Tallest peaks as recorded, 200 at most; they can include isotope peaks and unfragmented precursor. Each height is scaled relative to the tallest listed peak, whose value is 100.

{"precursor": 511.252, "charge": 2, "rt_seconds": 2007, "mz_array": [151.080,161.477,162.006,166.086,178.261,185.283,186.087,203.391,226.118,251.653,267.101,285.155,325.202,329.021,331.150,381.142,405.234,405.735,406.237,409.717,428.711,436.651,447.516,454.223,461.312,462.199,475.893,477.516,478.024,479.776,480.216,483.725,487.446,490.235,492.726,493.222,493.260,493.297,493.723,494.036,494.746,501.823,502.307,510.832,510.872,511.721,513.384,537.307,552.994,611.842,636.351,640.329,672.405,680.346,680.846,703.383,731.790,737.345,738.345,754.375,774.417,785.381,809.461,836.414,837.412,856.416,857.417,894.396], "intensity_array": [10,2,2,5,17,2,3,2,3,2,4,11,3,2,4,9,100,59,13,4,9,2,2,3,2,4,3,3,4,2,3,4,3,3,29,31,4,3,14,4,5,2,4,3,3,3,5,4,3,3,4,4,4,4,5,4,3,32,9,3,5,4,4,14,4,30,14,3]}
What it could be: {"NAVEENKAF": 0.99}
Elemental formula: C44H68N12O16; Intensity explained: 24%; Bond coverage: 4 of 8; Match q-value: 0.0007; Taxon: Homo sapiens; Precursor neutral mass: 1020.489 Da; Residues the ladder does not order: N1-A2, E4-K7
Fragment assignments: 166.086 [y1], 737.345 [y6], 836.414 [y7], 186.087 [b2], 285.155 [b3], 785.381 [b7], 856.416 [b8], 428.711 [b8++], 738.345 [y6 13C], 837.412 [y7 13C], 857.417 [b8 13C]

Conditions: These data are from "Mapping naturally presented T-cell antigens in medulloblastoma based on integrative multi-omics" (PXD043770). Source species: Homo sapiens. The sample: material: brain tumor tissue; clinical group: medulloblastoma; extract: HLA class I immunoprecipitation (W6/32). Undigested sample; no protease applied. Run on Orbitrap Fusion Lumos, fragmented with CID.